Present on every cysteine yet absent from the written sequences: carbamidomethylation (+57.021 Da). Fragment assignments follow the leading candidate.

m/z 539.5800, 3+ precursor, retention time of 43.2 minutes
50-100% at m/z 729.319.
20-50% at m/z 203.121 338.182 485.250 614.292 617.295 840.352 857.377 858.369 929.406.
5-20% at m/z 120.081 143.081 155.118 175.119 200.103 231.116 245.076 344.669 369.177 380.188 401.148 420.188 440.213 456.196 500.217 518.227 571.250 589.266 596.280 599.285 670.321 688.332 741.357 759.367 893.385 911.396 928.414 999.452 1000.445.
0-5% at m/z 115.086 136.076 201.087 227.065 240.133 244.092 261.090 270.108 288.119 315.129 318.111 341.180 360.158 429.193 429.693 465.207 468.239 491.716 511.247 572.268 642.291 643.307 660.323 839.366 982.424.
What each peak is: 115.086 internal AA-CO, 120.081 imm F, 136.076 imm Y, 143.081 internal AA, 175.119 y1, 200.103 internal AQ, 203.121 a2, 227.065 internal DE-H2O, 231.116 b2, 244.092 internal QD, 245.076 internal DE, 261.090 internal ME, 270.108 internal EGT-H2O, 288.119 internal EGT, 315.129 internal AQD, 318.111 internal MEG, 338.182 y2, 360.158 b3, 420.188 y6-H2O^2, 429.193 y6^2, 429.693 y6^2 isotope, 456.196 y7-NH3^2, 485.250 y3, 491.716 y8-NH3^2, 500.217 b5-H2O, 518.227 b5, 596.280 y4-H2O, 599.285 b6-H2O, 614.292 y4, 617.295 b6, 670.321 b7-H2O, 688.332 b7, 729.319 y5, 741.357 b8-H2O, 759.367 b8, 839.366 y6-H2O, 840.352 y6-NH3, 857.377 y6, 911.396 y7-NH3, 928.414 y7, 982.424 y8-NH3, 999.452 y8
Best match: VMEGTVAAQDEFYR at M+1 (90%)
Formula: C70H106N18O24S | Theoretical neutral mass: 1614.7348 Da | Explained intensity: 74% | From protein: Tyrosine-protein kinase CSK (CSK, P41240) | Precursor neutral mass: 1615.718 Da (M+1 peak) | Residues whose order the peaks leave open: V1-M2, G4-T5

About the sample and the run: Organism: Homo sapiens. Protease used: trypsin. Precursor fragmentation: HCD.